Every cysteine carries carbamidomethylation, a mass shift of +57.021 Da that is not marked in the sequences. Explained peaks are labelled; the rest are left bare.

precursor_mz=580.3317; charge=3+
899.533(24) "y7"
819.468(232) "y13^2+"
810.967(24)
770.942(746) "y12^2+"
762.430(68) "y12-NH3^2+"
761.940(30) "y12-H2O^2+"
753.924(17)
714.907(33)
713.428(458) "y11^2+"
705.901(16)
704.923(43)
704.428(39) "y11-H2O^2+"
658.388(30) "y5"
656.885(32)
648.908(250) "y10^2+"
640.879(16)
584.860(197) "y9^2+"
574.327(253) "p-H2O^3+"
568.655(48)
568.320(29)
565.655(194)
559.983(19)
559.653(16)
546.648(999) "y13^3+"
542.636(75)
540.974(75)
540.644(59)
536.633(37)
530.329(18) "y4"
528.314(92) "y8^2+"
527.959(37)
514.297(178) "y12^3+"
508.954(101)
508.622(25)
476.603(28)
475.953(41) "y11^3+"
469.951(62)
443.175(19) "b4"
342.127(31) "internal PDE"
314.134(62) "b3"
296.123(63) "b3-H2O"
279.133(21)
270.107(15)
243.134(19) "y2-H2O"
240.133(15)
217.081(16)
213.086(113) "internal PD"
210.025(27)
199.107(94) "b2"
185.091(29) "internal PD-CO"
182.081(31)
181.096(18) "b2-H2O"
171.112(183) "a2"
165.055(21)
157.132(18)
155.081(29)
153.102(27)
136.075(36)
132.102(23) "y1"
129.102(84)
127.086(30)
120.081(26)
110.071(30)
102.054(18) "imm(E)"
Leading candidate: TPDEKLRLQQLREL
P(correct): 99%
PTMs: none | Chemical formula: C75H131N23O24 | Theoretical neutral mass: 1737.9737 Da | Precursor mass error: -0.3 ppm | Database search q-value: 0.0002 | Taxon: Homo sapiens | Neutral mass: 1737.973 Da | Residues whose order the peaks leave open: L8-Q9, L11-E13

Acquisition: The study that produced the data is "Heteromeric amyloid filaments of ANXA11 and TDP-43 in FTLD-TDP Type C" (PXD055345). This sample is of Homo sapiens origin. Sample conditions: material: prefrontal cortex, sarkosyl-insoluble filament extract; clinical group: FTLD-TDP type C; extract: sarkosyl-insoluble, chymotrypsin digest; fraction: 4. Peptides were produced with chymotrypsin as the protease. Data were collected with HCD fragmentation on Q Exactive Plus.